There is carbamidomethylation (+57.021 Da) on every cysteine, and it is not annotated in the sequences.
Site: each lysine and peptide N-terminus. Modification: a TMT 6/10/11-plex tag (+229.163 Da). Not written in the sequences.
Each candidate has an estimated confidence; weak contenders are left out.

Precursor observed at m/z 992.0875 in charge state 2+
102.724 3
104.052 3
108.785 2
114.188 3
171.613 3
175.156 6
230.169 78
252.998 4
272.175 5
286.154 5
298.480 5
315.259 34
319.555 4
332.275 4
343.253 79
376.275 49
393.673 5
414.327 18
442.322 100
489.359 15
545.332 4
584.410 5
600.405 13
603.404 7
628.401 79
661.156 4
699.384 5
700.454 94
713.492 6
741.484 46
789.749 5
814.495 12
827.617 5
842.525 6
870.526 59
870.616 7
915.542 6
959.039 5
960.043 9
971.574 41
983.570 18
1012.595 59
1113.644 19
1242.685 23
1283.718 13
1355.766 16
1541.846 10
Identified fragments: cleaved tag 230.169 | internal-VW 286.154 | a1 315.259 | b1 343.253 | y1 376.275 | a2 414.327 | b2 442.322 | y2 489.359 | a3 600.405 | y3 603.404 | b3 628.401 | y4 700.454 | a4 713.492 | b4 741.484 | y5 814.495 | b5 870.526 | y6 915.542 | b6 971.574 | precursor-NH3^2 983.570 | y7 1012.595 | y8 1113.644 | y9 1242.685 | b9 1283.718 | y10 1355.766 | y11 1541.846
Matches:
1) LVWIETPTNPNLK, 99%
Mods: only the fixed ones
Elemental formula: C87[13C]8H153N19[15N]2O24
Precursor mass error: -0.1 ppm
Matched intensity: 90%
Backbone bonds with an ion: 12 of 12
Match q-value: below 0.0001
Source protein: Cystathionine gamma-lyase (CTH, A0ABI7Y2U1)
Location: 153-165
Observed mass: 1982.160 Da
Residues whose order the peaks leave open: none

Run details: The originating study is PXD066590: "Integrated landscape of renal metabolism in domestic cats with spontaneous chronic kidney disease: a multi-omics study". The sample was obtained from Felis catus. The sample: material: kidney cortex. The proteins were cleaved with trypsin. Instrument | Orbitrap Fusion Lumos.